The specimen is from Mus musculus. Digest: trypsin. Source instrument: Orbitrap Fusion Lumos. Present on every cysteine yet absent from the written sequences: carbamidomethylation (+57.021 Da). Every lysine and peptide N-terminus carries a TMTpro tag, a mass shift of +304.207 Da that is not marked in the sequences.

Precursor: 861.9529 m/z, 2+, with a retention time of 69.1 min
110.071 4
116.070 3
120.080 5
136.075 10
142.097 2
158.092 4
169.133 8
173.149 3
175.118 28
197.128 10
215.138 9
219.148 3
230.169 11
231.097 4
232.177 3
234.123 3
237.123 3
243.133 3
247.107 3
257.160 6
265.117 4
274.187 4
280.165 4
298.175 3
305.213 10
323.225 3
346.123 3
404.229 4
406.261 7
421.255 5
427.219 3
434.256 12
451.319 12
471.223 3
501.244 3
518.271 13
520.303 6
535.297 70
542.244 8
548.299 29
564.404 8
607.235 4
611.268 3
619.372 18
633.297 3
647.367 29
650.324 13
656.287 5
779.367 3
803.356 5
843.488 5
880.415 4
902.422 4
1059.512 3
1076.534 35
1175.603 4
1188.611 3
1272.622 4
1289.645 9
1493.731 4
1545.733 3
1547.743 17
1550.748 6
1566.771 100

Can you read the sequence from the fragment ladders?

For precursor m/z 861.9529 and charge 2+: neutral mass 1721.891 Da.

y series, reading in from the C-terminus, initial value water plus a proton (19.018):
y1 175.118: +156.100 = R
y2 274.187: +99.069 = V
y3 421.255: +147.068 = F
y4 535.297: +114.042 = N
y5 650.324: +115.027 = D
y6 779.367: +129.043 = E
y7 880.415: +101.048 = T
y9 1076.534: +196.119 = maybe P + V; order not shown
y10 1175.603: +99.069 = V
y11 1289.645: +114.042 = N
From the final y ion to the whole peptide (MH+): 433.25 = E with the terminal +304.21

b series, reading in from the N-terminus, initial value a proton (1.007):
b1 434.256: +433.249 = E with the terminal +304.21
b2 548.299: +114.043 = N
b3 647.367: +99.068 = V
b5 843.488: +196.121 = maybe P + V; order not shown
b? 1188.611: +345.123 = an open gap

Result: ENV<gap 196.121>TEDNFVR, incomplete where a mass is shown.

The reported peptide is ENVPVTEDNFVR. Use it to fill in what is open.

PV accounts for the 196.121 gap (calc. 196.121).
Whole peptide: calculated 1721.891 Da, measured 1721.891.

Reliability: secure, 99%
Assignments: F immonium 120.080, y1-NH3 158.092, internal VP-CO 169.133, y1 175.118, internal VP 197.128, internal TE 231.097, y2-NH3 257.160, y2 274.187, internal PVT-H2O 280.165, internal PVT 298.175, intact tag 305.213, internal TED 346.123, y3-NH3 404.229, a1 406.261, y3 421.255, internal PVTE 427.219, b1 434.256, y4-NH3 518.271, a2 520.303, y4 535.297, internal PVTED 542.244, b2 548.299, a3 619.372, y5-NH3 633.297, b3 647.367, y5 650.324, internal PVTEDN 656.287, y6 779.367, b5 843.488, y7 880.415, y9-NH3 1059.512, y9 1076.534, y10 1175.603, b8 1188.611, y11-NH3 1272.622, y11 1289.645